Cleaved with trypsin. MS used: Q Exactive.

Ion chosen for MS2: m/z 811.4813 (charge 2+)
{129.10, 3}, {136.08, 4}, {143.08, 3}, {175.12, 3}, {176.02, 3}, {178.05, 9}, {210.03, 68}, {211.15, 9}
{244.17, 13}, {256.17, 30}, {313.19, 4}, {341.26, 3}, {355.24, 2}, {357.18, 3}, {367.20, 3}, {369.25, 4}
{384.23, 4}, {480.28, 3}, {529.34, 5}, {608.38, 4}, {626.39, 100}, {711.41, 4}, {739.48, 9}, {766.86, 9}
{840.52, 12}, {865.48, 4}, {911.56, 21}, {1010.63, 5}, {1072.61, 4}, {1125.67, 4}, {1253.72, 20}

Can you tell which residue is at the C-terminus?
That is lysine (K).

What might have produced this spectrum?
1. AALIGADVATIPPATLK, probability 99%

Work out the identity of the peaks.
  529.34 y5
  626.39 y6
  739.48 y7
  840.52 y8
  911.56 y9
  1010.63 y10
  1125.67 y11
  1253.72 y13
  143.08 b2
  256.17 b3
  369.25 b4
  711.41 b8
  129.10 y1-H2O
  608.38 y6-H2O
  865.48 b10-H2O
  341.26 a4
  211.15 internal IP
  355.24 internal ALIG
  357.18 internal IGAD
  367.20 internal PPAT
  480.28 internal PPATL

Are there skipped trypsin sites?
No, none.